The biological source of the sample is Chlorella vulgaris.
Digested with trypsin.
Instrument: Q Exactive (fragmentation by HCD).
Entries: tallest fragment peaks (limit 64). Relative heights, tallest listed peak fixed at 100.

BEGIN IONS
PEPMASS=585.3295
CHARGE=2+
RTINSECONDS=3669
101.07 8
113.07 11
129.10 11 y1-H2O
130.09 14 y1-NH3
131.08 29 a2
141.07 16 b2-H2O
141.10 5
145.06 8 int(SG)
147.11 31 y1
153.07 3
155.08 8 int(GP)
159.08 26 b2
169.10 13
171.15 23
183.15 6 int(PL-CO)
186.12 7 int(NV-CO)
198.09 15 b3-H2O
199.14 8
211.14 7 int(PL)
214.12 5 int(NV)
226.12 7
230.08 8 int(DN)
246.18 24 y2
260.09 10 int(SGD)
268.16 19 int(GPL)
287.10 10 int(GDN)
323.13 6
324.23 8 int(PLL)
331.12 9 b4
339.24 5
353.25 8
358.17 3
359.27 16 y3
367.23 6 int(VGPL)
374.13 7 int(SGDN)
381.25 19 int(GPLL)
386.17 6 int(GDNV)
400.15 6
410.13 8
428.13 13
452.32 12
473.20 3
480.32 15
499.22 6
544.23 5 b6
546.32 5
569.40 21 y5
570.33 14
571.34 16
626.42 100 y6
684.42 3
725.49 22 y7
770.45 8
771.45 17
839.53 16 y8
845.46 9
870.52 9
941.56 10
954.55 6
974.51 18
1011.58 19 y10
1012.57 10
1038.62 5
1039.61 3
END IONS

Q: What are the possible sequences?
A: ASGDNVGPLLVK (confidence 0.99)

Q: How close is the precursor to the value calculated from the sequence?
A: Since the calculated m/z is 585.3299, the error works out to -0.6 ppm.

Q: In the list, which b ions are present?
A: b2, b4 and b6.

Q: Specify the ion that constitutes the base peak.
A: m/z 626.42, ion y6, the last 6 residues (GPLLVK), charge 1+.